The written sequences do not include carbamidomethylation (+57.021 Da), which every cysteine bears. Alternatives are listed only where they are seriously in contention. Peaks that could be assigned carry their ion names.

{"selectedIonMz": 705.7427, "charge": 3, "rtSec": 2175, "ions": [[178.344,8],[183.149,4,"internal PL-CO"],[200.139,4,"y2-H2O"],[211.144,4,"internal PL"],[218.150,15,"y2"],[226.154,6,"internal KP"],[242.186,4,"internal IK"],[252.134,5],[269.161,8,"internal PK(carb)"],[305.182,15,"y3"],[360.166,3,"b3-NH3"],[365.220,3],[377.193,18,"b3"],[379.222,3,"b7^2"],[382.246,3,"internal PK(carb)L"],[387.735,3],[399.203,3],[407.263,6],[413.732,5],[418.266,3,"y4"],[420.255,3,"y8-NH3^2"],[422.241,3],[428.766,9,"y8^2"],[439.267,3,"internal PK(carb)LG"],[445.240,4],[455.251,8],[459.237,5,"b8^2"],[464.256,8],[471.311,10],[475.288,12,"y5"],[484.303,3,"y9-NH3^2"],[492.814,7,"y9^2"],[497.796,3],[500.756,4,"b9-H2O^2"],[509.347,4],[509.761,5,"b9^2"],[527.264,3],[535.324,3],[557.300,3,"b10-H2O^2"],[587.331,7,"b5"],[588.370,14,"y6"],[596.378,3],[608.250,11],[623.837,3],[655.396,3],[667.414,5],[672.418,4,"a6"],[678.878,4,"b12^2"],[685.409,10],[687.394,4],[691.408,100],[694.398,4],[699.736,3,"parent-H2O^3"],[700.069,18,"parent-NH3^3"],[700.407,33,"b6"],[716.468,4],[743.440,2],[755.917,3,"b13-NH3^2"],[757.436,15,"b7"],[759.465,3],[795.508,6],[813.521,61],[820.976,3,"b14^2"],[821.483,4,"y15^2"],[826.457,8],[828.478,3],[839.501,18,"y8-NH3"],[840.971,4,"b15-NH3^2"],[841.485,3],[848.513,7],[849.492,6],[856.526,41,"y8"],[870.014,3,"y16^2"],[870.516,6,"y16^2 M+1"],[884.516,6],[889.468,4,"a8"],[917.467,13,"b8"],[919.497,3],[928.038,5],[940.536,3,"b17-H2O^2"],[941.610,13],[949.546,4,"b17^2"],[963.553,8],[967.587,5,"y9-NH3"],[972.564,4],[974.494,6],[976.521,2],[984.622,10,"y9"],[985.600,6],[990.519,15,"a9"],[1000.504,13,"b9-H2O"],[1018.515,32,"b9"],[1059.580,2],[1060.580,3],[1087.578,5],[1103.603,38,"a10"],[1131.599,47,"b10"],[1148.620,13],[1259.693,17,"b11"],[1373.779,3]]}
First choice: YGRPLLGCTIKPK(carb)LGLSAK [85%]
Modifications: carbamylation on K13
Calculated mass: 2114.2034 Da
Mass error: +1.3 ppm
Share of listed intensity explained: 57%
Cleavages seen: 15 of 18
Measured neutral mass: 2114.206 Da
Residues the ladder does not order: Y1-R3, A18-K19

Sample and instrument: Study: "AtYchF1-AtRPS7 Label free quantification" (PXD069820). Origin (species): Arabidopsis thaliana. Experimental condition: material: whole seedlings; time: 11 days old. The digesting enzyme was trypsin. The fragmentation method was HCD, and the measurements were made on Orbitrap Fusion Lumos.